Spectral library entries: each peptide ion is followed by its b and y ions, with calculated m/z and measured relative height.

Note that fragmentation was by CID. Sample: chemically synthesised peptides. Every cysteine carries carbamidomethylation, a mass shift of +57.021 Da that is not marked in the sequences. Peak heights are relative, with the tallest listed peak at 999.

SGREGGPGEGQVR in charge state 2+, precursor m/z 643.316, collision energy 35
mz=274.187 int=46 y2
mz=301.162 int=186 b3
mz=321.154 int=2 b7^2
mz=323.169 int=24 y6^2
mz=371.696 int=28 y7^2
mz=400.206 int=31 y8^2
mz=402.246 int=167 y3
mz=414.186 int=73 b9^2
mz=430.204 int=205 b4
mz=442.696 int=98 b10^2
mz=459.267 int=999 y4
mz=487.226 int=131 b5
mz=493.239 int=22 y10^2
mz=506.726 int=157 b11^2
mz=544.247 int=295 b6
mz=556.260 int=81 b12^2
mz=571.289 int=150 y11^2
mz=588.310 int=74 y5
mz=599.800 int=82 y12^2
mz=645.331 int=19 y6
mz=698.322 int=95 b8
mz=742.384 int=429 y7
mz=799.406 int=394 y8
mz=827.364 int=953 b9
mz=856.427 int=705 y9
mz=884.386 int=89 b10
mz=985.470 int=392 y10
mz=1012.444 int=280 b11
mz=1111.513 int=482 b12

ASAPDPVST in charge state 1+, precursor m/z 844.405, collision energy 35
mz=306.166 int=1 y3
mz=327.166 int=10 b4
mz=403.219 int=403 y4
mz=442.193 int=49 b5
mz=518.246 int=18 y5
mz=539.246 int=21 b6
mz=615.298 int=999 y6
mz=638.314 int=698 b7
mz=686.336 int=376 y7
mz=725.346 int=380 b8
mz=773.368 int=18 y8

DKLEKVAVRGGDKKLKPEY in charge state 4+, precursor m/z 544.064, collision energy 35
mz=179.110 int=3 b3^2
mz=182.081 int=31 y1
mz=205.455 int=2 b5^3
mz=238.478 int=2 b6^3
mz=244.129 int=23 b2
mz=262.157 int=2 b7^3
mz=295.180 int=3 b8^3
mz=302.520 int=4 y7^3
mz=307.679 int=2 b5^2
mz=311.124 int=6 y2
mz=325.181 int=7 y5^2
mz=357.213 int=22 b3
mz=366.221 int=6 b10^3
mz=385.228 int=7 b11^3
mz=389.229 int=93 y6^2
mz=392.732 int=4 b7^2
mz=408.177 int=86 y3
mz=423.570 int=11 b12^3
mz=442.266 int=29 b8^2
mz=453.276 int=999 y7^2
mz=463.933 int=15 y12^3
mz=466.268 int=35 b13^3
mz=486.256 int=105 b4
mz=487.612 int=37 y13^3
mz=508.967 int=114 b14^3
mz=510.790 int=189 y8^2
mz=520.317 int=60 b9^2
mz=520.635 int=60 y14^3
mz=536.271 int=147 y4
mz=539.301 int=4 y9^2
mz=546.661 int=2 b15^3
mz=548.827 int=4 b10^2
mz=563.333 int=61 y15^3
mz=577.338 int=165 b11^2
mz=589.360 int=16 b16^3
mz=606.348 int=69 y16^3
mz=614.351 int=29 b5
mz=621.711 int=17 b17^3
mz=634.852 int=811 b12^2
mz=644.042 int=459 y17^3
mz=645.862 int=8 y11^2
mz=649.356 int=107 y5
mz=664.725 int=232 b18^3
mz=686.741 int=17 y18^3
mz=695.396 int=44 y12^2
mz=698.899 int=119 b13^2
mz=713.419 int=15 b6
mz=730.915 int=34 y13^2
mz=762.946 int=11 b14^2
mz=777.451 int=113 y6
mz=780.449 int=39 y14^2
mz=784.456 int=11 b7
mz=819.489 int=7 b15^2
mz=844.496 int=33 y15^2
mz=883.525 int=10 b8
mz=883.536 int=10 b16^2
mz=905.545 int=10 y7
mz=909.018 int=3 y16^2
mz=965.560 int=1 y17^2
mz=1020.572 int=1 y8
mz=1039.626 int=1 b9
mz=1077.594 int=1 y9
mz=1134.615 int=1 y10
mz=1153.669 int=1 b11
mz=1268.696 int=1 b12
mz=1460.822 int=1 y13

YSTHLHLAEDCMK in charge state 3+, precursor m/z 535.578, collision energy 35
mz=245.108 int=9 b4^2
mz=251.103 int=80 b2
mz=277.109 int=3 y4^2
mz=278.153 int=11 y2
mz=301.650 int=6 b5^2
mz=341.630 int=4 y5^2
mz=352.150 int=34 b3
mz=370.180 int=171 b6^2
mz=377.149 int=17 y6^2
mz=426.722 int=367 b7^2
mz=433.691 int=132 y7^2
mz=438.184 int=128 y3
mz=462.240 int=219 b8^2
mz=489.209 int=66 b4
mz=502.220 int=111 y8^2
mz=526.762 int=473 b9^2
mz=553.211 int=109 y4
mz=558.762 int=112 y9^2
mz=584.275 int=139 b10^2
mz=602.293 int=48 b5
mz=627.292 int=317 y10^2
mz=664.290 int=101 b11^2
mz=677.816 int=999 y11^2
mz=682.253 int=524 y5
mz=721.332 int=829 y12^2
mz=729.811 int=27 b12^2
mz=739.352 int=243 b6
mz=753.291 int=517 y6
mz=852.436 int=17 b7
mz=866.375 int=155 y7
mz=923.473 int=6 b8
mz=1003.434 int=60 y8
mz=1052.516 int=2 b9
mz=1116.518 int=35 y9
mz=1167.543 int=2 b10
mz=1253.577 int=1 y10

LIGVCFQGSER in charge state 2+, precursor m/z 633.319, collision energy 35
mz=227.175 int=173 b2
mz=284.197 int=139 b3
mz=288.640 int=16 y5^2
mz=304.162 int=36 y2
mz=362.175 int=1 y6^2
mz=383.265 int=185 b4
mz=391.194 int=38 y3
mz=442.190 int=172 y7^2
mz=448.215 int=251 y4
mz=520.235 int=258 y9^2
mz=543.296 int=55 b5
mz=576.274 int=242 y5
mz=576.777 int=242 y10^2
mz=690.364 int=44 b6
mz=723.342 int=257 y6
mz=818.423 int=76 b7
mz=875.444 int=21 b8
mz=883.373 int=999 y7
mz=962.476 int=19 b9
mz=982.441 int=71 y8
mz=1039.463 int=859 y9
mz=1091.519 int=37 b10
mz=1152.547 int=7 y10

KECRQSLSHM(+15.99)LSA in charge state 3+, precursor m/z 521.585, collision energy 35
mz=177.087 int=126 y2
mz=258.145 int=43 b2
mz=290.171 int=64 y3
mz=331.152 int=28 y6^2
mz=387.694 int=61 y7^2
mz=395.187 int=45 b6^2
mz=418.175 int=15 b3
mz=431.210 int=45 y8^2
mz=437.206 int=115 y4
mz=451.729 int=110 b7^2
mz=495.240 int=319 y9^2
mz=495.245 int=319 b8^2
mz=563.775 int=922 b9^2
mz=573.290 int=96 y10^2
mz=574.265 int=120 y5
mz=574.277 int=120 b4
mz=637.292 int=880 b10^2
mz=653.306 int=290 y11^2
mz=661.297 int=330 y6
mz=693.834 int=999 b11^2
mz=702.335 int=94 b5
mz=717.827 int=543 y12^2
mz=737.350 int=521 b12^2
mz=774.381 int=13 y7
mz=789.367 int=20 b6
mz=861.413 int=20 y8
mz=902.451 int=13 b7
mz=989.472 int=6 y9
mz=989.483 int=6 b8
mz=1126.542 int=2 b9

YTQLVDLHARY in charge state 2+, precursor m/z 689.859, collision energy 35
mz=265.118 int=38 b2
mz=330.185 int=3 y5^2
mz=338.182 int=131 y2
mz=387.698 int=5 y6^2
mz=393.177 int=163 b3
mz=409.219 int=309 y3
mz=437.233 int=3 y7^2
mz=485.753 int=8 b8^2
mz=493.775 int=37 y8^2
mz=506.261 int=222 b4
mz=521.272 int=3 b9^2
mz=546.278 int=501 y4
mz=557.804 int=273 y9^2
mz=599.322 int=825 b10^2
mz=605.329 int=180 b5
mz=608.328 int=383 y10^2
mz=659.362 int=452 y5
mz=720.356 int=94 b6
mz=774.389 int=999 y6
mz=833.440 int=84 b7
mz=873.458 int=755 y7
mz=970.499 int=190 b8
mz=986.542 int=400 y8
mz=1041.536 int=149 b9
mz=1114.600 int=126 y9
mz=1215.648 int=11 y10

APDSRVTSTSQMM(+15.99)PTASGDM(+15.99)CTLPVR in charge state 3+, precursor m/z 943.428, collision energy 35
mz=274.187 int=2 y2
mz=284.124 int=20 b3
mz=293.190 int=2 y5^2
mz=371.156 int=489 b4
mz=371.240 int=489 y3
mz=373.205 int=19 y6^2
mz=458.230 int=26 b9^2
mz=484.324 int=136 y4
mz=501.746 int=8 b10^2
mz=504.236 int=8 y8^2
mz=527.257 int=72 b5
mz=532.747 int=16 y9^2
mz=565.775 int=37 b11^2
mz=576.263 int=39 y10^2
mz=585.372 int=82 y5
mz=611.781 int=42 y11^2
mz=626.326 int=71 b6
mz=631.296 int=179 b12^2
mz=662.305 int=21 y12^2
mz=704.813 int=463 b13^2
mz=710.832 int=999 y13^2
mz=727.373 int=147 b7
mz=745.403 int=116 y6
mz=753.340 int=72 b14^2
mz=784.349 int=273 y14^2
mz=803.864 int=110 b15^2
mz=814.405 int=94 b8
mz=839.382 int=327 b16^2
mz=849.870 int=100 y15^2
mz=882.898 int=150 b17^2
mz=892.438 int=130 y7
mz=911.409 int=251 b18^2
mz=913.899 int=187 y16^2
mz=915.453 int=211 b9
mz=957.415 int=34 y17^2
mz=968.922 int=89 b19^2
mz=1002.485 int=100 b10
mz=1007.465 int=140 y8
mz=1007.939 int=140 y18^2
mz=1042.440 int=80 b20^2
mz=1051.455 int=107 y19^2
mz=1064.486 int=439 y9
mz=1101.979 int=42 y20^2
mz=1122.455 int=58 b21^2
mz=1130.544 int=218 b11
mz=1151.513 int=592 y21^2
mz=1151.518 int=592 y10
mz=1172.979 int=87 b22^2
mz=1222.555 int=205 y11
mz=1229.521 int=688 b23^2
mz=1229.563 int=688 y22^2
mz=1261.584 int=250 b12
mz=1273.079 int=78 y23^2
mz=1323.603 int=89 y12
mz=1327.582 int=129 b25^2
mz=1330.593 int=32 y24^2
mz=1379.119 int=1 y25^2
mz=1408.620 int=536 b13
mz=1420.656 int=765 y13
mz=1505.672 int=16 b14
mz=1567.691 int=64 y14
mz=1606.720 int=16 b15
mz=1677.757 int=15 b16
mz=1698.732 int=14 y15
mz=1764.789 int=9 b17
mz=1821.811 int=4 b18